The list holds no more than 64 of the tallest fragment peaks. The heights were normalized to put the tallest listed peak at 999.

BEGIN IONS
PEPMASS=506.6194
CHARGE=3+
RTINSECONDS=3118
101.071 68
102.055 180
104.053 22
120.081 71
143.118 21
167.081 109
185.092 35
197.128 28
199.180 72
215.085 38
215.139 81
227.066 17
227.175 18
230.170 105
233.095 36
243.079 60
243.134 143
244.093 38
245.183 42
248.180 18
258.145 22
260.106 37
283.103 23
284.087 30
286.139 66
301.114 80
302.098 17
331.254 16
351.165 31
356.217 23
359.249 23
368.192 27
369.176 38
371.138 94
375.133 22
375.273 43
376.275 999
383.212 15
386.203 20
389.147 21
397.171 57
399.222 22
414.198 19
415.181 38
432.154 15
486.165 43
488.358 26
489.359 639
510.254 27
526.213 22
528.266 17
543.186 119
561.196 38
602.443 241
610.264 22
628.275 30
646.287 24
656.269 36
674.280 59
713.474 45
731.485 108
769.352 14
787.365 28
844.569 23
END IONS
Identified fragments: 376.275 = y1 | 489.359 = y2 | 245.183 = y2(2+) | 602.443 = y3 | 731.485 = y4 | 844.569 = y5 | 389.147 = b3 | 561.196 = b5 | 674.280 = b6 | 787.365 = b7 | 359.249 = y1-NH3 | 713.474 = y4-H2O | 243.079 = b2-H2O | 371.138 = b3-H2O | 486.165 = b4-H2O | 543.186 = b5-H2O | 656.269 = b6-H2O | 769.352 = b7-H2O | 102.055 = a1 | 233.095 = a2 | 646.287 = a6 | 199.180 = internal IL-CO | 215.139 = internal LE-CO | 227.175 = internal IL | 243.134 = internal LE | 244.093 = internal QD | 260.106 = internal MQ | 286.139 = internal DGI | 301.114 = internal QDG | 356.217 = internal ILE | 375.133 = internal MQD | 399.222 = internal DGIL | 414.198 = internal QDGI | 432.154 = internal MQDG | 101.071 = imm Q | 104.053 = imm M | 230.170 = whole tag
Potential peptides:
* EMQDGILELIK(tmt) 0.99
PTMs: a TMT 6/10/11-plex tag on K11; Calculated monoisotopic mass: 1516.8374 Da; Error: -0.7 ppm; Protein: Arginine kinase (Q9NH48); Position in protein: 341-351

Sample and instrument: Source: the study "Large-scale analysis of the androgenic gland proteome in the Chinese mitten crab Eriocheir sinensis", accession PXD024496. Taxon: Eriocheir sinensis. Sample details: material: androgenic gland. Digestion protease: trypsin. The measurements used Q Exactive HF as the mass spectrometer and HCD for fragmentation.